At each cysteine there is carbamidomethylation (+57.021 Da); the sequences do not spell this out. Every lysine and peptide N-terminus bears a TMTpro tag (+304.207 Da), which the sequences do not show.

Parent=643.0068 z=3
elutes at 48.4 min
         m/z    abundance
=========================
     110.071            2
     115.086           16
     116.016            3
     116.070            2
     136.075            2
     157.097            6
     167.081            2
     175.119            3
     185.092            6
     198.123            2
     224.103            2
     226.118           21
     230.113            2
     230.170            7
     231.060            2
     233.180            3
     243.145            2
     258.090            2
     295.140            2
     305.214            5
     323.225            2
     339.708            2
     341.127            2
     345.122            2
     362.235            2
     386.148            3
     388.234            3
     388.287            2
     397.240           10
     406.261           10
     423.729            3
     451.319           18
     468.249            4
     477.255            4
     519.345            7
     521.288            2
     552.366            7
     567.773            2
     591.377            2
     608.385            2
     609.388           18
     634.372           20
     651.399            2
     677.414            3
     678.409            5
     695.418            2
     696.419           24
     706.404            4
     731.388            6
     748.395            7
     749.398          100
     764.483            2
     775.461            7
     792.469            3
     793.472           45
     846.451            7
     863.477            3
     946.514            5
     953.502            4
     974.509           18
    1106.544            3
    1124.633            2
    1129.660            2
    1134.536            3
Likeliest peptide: TIDDPQCPSGTK
Certainty: 99%
Modifications: only the fixed ones
Elemental formula: C69[13C]14H137N17[15N]4O28S
Calculated mass: 1926.0014 Da
Error: -1.5 ppm
Explained intensity: 81%
Bond coverage: 11 of 11
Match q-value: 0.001
Protein: Collagen alpha-1(IV) chain (COL4A1, P02462)
Cleavage: one end was not made by the enzyme
Stretches of unproven order: none
Ions assigned:
b4 749.398
y5 793.472
y4 696.419
int(PQ) 226.118
b3 634.372
y1 451.319
y3 609.388
b6 974.509
b1 406.261
y5^2 397.240
y2 552.366
b2 519.345
b5 846.451
y5-H2O 775.461
int(PS) 185.092
int(PS-CO) 157.097
b4-H2O 731.388
y4-H2O 678.409
intact tag 305.214
a6 946.514
y6 953.502
y6^2 477.255
y6-H2O^2 468.249
int(PQC) 386.148
b7 1134.536
a7 1106.544
y5-H2O^2 388.234
int(CPS) 345.122
y3-H2O 591.377
int(PQ-CO) 198.123
int(CP) 258.090
int(PS-H2O) 167.081
int(DD) 231.060
y4-H2O^2 339.708

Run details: Organism: Homo sapiens. Enzyme: trypsin. Precursors were fragmented using HCD; instrument: Orbitrap Exploris 480.